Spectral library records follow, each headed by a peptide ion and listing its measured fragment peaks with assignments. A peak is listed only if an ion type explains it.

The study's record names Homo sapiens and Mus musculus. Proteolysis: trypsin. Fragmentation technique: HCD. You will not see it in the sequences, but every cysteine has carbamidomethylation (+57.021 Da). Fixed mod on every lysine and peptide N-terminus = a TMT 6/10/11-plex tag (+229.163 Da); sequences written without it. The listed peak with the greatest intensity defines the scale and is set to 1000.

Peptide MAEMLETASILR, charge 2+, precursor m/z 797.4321
158.092  78 "y1-NH3"
175.119  565 "y1"
201.123  43 "int. SI"
230.170  1000 "whole tag"
271.176  188 "y2-NH3"
288.203  106 "y2"
332.128  58 "int. AEM"
333.216  319 "a1"
361.211  392 "b1"
404.252  80 "a2"
432.247  192 "b2"
488.318  52 "y4"
533.296  95 "a3"
559.355  80 "y5"
561.290  423 "b3"
660.404  239 "y6"
664.337  49 "a4"
692.331  473 "b4"
777.418  39 "a5"
788.423  85 "prec-H2O²⁺"
789.446  117 "y7"
805.414  363 "b5"
902.528  115 "y8"
906.459  50 "a6"
934.455  335 "b6"
1017.491  66 "b7-H2O"
1033.570  190 "y9"
1035.503  144 "b7"
1088.532  66 "b8-H2O"
1106.540  89 "b8"
1162.612  133 "y10"
1175.561  178 "b9-H2O"
1193.571  158 "b9"
1233.647  295 "y11"
1288.648  44 "b10-H2O"
Estimated confidence: 0.99